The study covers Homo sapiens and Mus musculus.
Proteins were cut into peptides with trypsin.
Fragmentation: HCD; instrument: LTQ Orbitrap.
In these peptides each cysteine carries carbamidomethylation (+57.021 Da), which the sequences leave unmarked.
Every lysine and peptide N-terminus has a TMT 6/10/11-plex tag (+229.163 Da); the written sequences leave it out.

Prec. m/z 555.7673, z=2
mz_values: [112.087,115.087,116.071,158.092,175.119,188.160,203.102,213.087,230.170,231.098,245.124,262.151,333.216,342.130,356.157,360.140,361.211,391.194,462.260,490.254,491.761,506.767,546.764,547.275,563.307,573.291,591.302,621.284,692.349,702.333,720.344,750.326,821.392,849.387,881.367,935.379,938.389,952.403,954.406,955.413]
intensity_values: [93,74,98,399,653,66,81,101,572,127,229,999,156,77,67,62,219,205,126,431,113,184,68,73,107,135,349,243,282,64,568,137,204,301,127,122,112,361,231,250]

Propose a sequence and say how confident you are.
METEESR (confident, 99%)

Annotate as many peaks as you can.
[(112.087, "R-NH3 immonium"), (158.092, "y_1-NH3"), (175.119, "y_1"), (203.102, "ET-CO internal"), (213.087, "ET-H2O internal"), (230.170, "whole tag"), (231.098, "ET internal"), (245.124, "y_2-NH3"), (262.151, "y_2"), (333.216, "a_1"), (342.130, "ETE-H2O internal"), (360.140, "ETE internal"), (361.211, "b_1"), (391.194, "y_3"), (462.260, "a_2"), (490.254, "b_2"), (546.764, "p-H2O²⁺"), (563.307, "a_3"), (573.291, "b_3-H2O"), (591.302, "b_3"), (621.284, "y_5"), (692.349, "a_4"), (702.333, "b_4-H2O"), (720.344, "b_4"), (750.326, "y_6"), (821.392, "a_5"), (849.387, "b_5")]

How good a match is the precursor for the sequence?
The computed m/z is 555.7686; the error is therefore -2.3 ppm.